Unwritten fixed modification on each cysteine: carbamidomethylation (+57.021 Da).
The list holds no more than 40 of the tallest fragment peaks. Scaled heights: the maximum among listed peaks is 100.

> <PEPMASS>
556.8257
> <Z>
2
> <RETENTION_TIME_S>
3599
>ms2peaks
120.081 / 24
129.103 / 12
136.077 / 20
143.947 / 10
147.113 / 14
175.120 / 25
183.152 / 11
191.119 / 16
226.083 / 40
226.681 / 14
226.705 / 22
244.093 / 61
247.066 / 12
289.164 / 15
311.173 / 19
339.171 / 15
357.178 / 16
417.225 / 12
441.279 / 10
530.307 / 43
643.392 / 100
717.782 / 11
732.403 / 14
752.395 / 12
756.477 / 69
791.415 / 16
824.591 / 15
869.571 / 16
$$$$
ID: DQLLLQNIR
Posterior probability: 0.95
PTMs: none | Elemental formula: C48H85N15O15 | Monoisotopic mass: 1111.6350 Da | Precursor mass error: +1.7 ppm | Matched intensity: 56% | Backbone bonds with an ion: 5 of 8 | Protein: Condensin-2 complex subunit D3 (NCAPD3, P42695) | Organism: Homo sapiens | Specificity: one end was not made by the enzyme | Order not shown by the fragments: D1-Q2, Q6-I8
Assigned peaks: 175.120 = y1 | 226.083 = b2-H2O | 244.093 = b2 | 339.171 = b3-H2O | 357.178 = b3 | 530.307 = y4 | 643.392 = y5 | 756.477 = y6

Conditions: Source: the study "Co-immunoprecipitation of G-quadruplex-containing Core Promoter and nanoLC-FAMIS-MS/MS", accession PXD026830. This sample is of Homo sapiens origin. The study asks how G-quadruplex structures in core promoter DNA influence transcription by identifying nuclear proteins that bind a biotin-labeled G4-forming core promoter DNA. Pull-downs with HEK293T nuclear extract were done with or without the G4-stabilizing ligand TMPyP4 (20 µM). Experimental condition: strain: HEK293T; material: nuclear extract; extract: pull-down with biotinylated G4-containing core promoter DNA; treatment: TMPyP4; dose: 20 µM. Digestion enzyme: trypsin. The instrument was Orbitrap Exploris 480, and the fragmentation method was HCD.